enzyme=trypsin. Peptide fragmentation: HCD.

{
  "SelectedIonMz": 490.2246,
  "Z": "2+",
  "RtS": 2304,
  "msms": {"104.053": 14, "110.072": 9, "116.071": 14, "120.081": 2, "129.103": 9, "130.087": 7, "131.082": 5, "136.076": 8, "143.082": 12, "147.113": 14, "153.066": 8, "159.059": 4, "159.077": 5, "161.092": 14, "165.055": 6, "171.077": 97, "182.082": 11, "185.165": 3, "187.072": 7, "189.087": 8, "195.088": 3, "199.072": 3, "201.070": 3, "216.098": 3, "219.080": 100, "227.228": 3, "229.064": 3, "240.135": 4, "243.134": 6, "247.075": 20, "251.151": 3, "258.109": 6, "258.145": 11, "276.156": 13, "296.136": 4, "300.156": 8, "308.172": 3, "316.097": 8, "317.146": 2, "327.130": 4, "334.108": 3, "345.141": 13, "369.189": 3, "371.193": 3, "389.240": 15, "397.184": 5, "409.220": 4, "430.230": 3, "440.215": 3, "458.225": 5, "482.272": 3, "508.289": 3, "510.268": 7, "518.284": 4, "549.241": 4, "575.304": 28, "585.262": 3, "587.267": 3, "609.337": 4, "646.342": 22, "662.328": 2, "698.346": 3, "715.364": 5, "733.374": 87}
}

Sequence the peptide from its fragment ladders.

The neutral mass of the precursor (m/z 490.2246, 2+) is 978.435 Da.

Take water plus a proton (19.018) as the start and read the y series from the C-terminus:
y1 147.113: +128.095 = K
y2 276.156: +129.043 = E
y3 389.240: +113.084 = L/I
y4 518.284: +129.044 = E
y5 575.304: +57.020 = G
y6 646.342: +71.038 = A
y7 733.374: +87.032 = S
Between the last y ion and the whole peptide (MH+): 246.07 = possibly D + M

Series: b; read from: N-terminus; start: a proton (1.007):
b2 247.075: +246.068 = possibly D + M
b3 334.108: +87.033 = S

That gives [gap 246.068]SAGELEK; these steps do not settle the rest. Any L could be I.

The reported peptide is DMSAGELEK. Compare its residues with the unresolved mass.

246.068 Da is DM, whose residues add up to 246.067.
Peptide mass: 978.433 Da (calculated).

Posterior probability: 0.99
Identified fragments:
147.113,y1
276.156,y2
389.240,y3
518.284,y4
575.304,y5
646.342,y6
733.374,y7
247.075,b2
334.108,b3
129.103,y1-18
130.087,y1-17
258.145,y2-18
715.364,y7-18
229.064,b2-18
316.097,b3-18
219.080,a2
131.082,internal SA-28
159.077,internal SA
187.072,internal GE
216.098,internal SAG
243.134,internal EL
258.109,internal AGE
300.156,internal GEL
345.141,internal SAGE
371.193,internal AGEL
104.053,M immonium